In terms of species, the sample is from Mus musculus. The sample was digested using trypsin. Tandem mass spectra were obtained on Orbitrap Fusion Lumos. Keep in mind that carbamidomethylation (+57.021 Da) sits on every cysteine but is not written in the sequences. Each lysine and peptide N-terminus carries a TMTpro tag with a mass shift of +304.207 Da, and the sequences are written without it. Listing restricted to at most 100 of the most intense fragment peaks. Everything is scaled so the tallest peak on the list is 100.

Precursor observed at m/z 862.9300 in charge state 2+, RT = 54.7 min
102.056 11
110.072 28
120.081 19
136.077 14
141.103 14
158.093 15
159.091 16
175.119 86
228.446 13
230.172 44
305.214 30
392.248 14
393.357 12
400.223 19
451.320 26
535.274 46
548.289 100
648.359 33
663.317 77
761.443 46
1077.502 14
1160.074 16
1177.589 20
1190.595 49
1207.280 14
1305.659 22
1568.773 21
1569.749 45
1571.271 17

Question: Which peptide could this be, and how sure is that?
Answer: DDILWDDMLER (0.99)

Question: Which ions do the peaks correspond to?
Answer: 102.06: Imm-E | 158.09: y1-NH3 | 159.09: Imm-W | 175.12: y1 | 305.21: whole tag | 392.25: a1 | 400.22: y3-NH3 | 535.27: b2 | 548.29: y4 | 648.36: b3 | 663.32: y5 | 761.44: b4 | 1077.50: y8 | 1177.59: b7 | 1190.60: y9

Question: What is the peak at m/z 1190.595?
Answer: The peak at m/z 1190.595 comes from y9, that is, the last 9 residues (ILWDDMLER), charge 1+.

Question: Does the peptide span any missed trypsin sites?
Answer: Missed sites: 0.

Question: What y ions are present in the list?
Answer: y1, y4, y5, y8 and y9.